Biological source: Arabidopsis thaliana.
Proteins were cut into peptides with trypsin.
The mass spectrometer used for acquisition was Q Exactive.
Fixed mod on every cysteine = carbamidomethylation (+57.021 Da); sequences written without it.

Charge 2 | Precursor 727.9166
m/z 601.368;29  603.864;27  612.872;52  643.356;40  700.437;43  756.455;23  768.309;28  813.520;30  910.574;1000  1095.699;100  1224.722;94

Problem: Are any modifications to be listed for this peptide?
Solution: No, none to report.

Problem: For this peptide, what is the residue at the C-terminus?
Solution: Arginine [R].

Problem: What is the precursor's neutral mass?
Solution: Evaluating 2 × (m/z − 1.00728) gives 1453.819 Da.

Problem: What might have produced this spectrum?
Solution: TEEGKPLVLDVVR (near certain)

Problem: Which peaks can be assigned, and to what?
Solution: y8 910.574; y10 1095.699; y11 1224.722; y11++ 612.872; y6 700.437; y7 813.520; y5 601.368; y11-H2O++ 603.864